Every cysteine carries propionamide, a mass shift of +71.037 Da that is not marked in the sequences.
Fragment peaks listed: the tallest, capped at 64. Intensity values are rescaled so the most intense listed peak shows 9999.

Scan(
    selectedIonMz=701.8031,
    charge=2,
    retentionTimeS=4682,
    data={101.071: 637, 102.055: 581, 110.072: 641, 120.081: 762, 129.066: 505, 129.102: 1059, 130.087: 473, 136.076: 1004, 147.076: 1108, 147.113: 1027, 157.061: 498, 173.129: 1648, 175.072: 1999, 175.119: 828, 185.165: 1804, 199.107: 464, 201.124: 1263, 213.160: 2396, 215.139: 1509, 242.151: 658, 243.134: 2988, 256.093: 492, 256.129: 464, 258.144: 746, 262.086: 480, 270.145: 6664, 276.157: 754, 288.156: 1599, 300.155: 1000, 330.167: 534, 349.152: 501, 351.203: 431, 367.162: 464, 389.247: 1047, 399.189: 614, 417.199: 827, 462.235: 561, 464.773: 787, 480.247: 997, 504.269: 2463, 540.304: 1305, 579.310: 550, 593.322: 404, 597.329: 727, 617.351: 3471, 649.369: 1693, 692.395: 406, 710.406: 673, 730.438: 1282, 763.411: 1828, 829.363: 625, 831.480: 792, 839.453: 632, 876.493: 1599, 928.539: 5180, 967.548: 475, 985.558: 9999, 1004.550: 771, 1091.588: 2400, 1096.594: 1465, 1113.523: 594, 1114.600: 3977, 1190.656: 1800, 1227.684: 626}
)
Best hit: DCANVNDFFMR (confidence 90%)
Calculated monoisotopic mass: 1401.5806 Da | Share of listed intensity explained: 4% | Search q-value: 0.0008 | Protein: Serine/threonine-protein kinase RIO1 (RIOK1, Q9BRS2) | Observed mass: 1401.592 Da | Order not fixed by the main ion series: D1-C2, A3-V5, N6-M10
Fragment ions:
- 175.119: y1
- 829.363: y6
- 1113.523: y9
- 262.086: a2
- 120.081: imm F

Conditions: Sample: Homo sapiens. Whole cell lysates pulled down with anti-Flag affinity gel; eluates run on SDS-PAGE, Coomassie-stained, all bands excised and in-gel digested; LC-MS/MS on Q Exactive HF; proteins searched against human UniProt at 1% FDR. Proteins were proteolysed with trypsin. Tandem mass spectra were obtained on Q Exactive HF by means of HCD fragmentation.